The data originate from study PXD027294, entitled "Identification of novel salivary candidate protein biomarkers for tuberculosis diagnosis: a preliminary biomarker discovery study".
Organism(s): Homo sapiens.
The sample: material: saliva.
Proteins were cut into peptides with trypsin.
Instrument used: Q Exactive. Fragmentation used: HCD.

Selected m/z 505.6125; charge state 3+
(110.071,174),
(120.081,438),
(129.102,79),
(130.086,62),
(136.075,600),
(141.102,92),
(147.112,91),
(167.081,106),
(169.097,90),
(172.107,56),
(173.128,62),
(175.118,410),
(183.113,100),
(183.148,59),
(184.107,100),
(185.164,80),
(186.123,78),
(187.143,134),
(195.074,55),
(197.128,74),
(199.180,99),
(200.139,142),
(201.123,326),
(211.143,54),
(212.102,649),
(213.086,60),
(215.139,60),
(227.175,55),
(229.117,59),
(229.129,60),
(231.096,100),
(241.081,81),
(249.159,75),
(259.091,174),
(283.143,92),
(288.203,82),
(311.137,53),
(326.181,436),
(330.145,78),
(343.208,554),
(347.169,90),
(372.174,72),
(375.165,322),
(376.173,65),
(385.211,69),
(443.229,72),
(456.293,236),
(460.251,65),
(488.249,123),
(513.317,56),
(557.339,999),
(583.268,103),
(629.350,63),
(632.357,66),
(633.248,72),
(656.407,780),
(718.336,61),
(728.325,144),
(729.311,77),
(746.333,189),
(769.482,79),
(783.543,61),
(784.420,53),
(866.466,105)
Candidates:
- EELPNYLVTLPAR [99%]
Mods: none | Elemental formula: C69H111N17O21 | Theoretical neutral mass: 1513.8140 Da | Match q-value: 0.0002 | Organism: Homo sapiens | Neutral mass: 1513.816 Da
What each peak is:
immonium Y 136.075
int. PA-CO 141.102
int. PA 169.097
y3²⁺ 172.107
int. VT-CO 173.128
y1 175.118
int. VT-H2O 183.113
int. LP-CO 183.148
int. PN-CO 184.107
int. TL-CO 187.143
int. TL-H2O 197.128
int. VT 201.123
int. LP 211.143
int. PN 212.102
int. TL 215.139
y2-NH3 229.129
a2 231.096
b2-H2O 241.081
b2 259.091
y3-NH3 326.181
y3 343.208
b3 372.174
int. PNY 375.165
y4 456.293
int. LPNY 488.249
y5 557.339
b5 583.268
y6 656.407
a6 718.336
b6-H2O 728.325
b6-NH3 729.311
b6 746.333